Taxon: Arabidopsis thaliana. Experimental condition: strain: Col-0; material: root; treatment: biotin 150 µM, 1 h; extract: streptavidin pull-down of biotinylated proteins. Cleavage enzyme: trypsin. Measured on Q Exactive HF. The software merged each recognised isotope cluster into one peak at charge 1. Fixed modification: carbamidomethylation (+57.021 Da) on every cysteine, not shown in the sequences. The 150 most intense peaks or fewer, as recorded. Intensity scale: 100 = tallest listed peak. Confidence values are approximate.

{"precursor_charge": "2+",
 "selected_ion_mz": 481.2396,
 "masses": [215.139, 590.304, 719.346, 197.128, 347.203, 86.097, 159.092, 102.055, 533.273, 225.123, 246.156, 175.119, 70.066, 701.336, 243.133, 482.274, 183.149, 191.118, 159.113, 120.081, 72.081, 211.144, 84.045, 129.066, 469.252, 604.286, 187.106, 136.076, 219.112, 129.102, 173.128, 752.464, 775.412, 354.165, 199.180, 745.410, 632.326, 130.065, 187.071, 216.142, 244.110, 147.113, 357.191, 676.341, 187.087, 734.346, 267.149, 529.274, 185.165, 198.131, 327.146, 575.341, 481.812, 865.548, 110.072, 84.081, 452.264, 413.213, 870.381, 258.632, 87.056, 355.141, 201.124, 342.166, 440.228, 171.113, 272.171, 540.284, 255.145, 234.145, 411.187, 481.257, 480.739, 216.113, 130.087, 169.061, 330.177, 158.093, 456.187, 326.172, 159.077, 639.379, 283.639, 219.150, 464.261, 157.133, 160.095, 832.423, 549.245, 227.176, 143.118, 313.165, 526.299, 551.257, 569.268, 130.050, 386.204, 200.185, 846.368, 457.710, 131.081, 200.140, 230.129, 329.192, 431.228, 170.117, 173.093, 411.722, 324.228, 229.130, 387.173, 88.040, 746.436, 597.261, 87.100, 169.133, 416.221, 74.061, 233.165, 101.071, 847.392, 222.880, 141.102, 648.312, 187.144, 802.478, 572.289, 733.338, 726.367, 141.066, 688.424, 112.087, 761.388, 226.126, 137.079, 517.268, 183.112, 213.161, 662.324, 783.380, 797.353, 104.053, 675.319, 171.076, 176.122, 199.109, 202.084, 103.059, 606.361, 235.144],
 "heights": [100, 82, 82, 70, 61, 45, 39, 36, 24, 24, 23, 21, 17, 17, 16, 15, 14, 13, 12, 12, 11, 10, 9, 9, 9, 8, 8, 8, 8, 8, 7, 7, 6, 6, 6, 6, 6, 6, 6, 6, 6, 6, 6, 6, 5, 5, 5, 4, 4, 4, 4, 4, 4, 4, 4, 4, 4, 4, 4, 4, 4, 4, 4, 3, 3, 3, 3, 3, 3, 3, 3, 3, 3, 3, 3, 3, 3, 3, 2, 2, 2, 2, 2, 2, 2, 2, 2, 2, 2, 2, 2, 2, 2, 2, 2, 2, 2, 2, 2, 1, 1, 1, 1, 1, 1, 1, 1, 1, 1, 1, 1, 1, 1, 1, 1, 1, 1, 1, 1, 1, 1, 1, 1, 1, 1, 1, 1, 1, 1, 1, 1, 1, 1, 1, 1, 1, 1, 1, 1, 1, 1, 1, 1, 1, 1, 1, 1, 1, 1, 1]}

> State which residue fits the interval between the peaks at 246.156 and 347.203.
Gap 101.047: threonine (T), residue mass 101.048.

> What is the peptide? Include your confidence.
EIEGWTAR
Est. probability: 99%
Also possible: -

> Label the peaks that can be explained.
215.14 a_2, 590.30 y_5, 719.35 y_6, 347.20 y_3, 86.10 immonium L/I, 159.09 immonium W, 102.06 a_1, 225.12 b_2-H2O, 246.16 y_2, 175.12 y_1, 701.34 y_6-H2O, 243.13 b_2, 84.05 immonium E-H2O, 354.17 b_3-H2O, 187.07 int(EG), 216.14 a_2 isotope, 244.11 int(GW), 258.63 y_4-NH3^2+, 411.19 b_4-H2O, 216.11 int(GW-CO), 169.06 int(EG-H2O), 330.18 y_3-NH3, 158.09 y_1-NH3, 159.08 int(EG-CO), 160.10 immonium W isotope, 832.42 y_7, 329.19 y_3-H2O, 173.09 int(TA), 229.13 y_2-NH3, 597.26 b_5-H2O, 87.10 immonium L/I isotope, 74.06 immonium T, 572.29 y_5-H2O, 112.09 immonium R-NH3, 226.13 b_2-H2O isotope, 176.12 y_1 isotope, 103.06 a_1 isotope

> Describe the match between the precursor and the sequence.
The calculated m/z is 481.2405, so the error is -1.9 ppm.

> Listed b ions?
b2.

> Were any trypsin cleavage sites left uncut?
Missed sites: 0.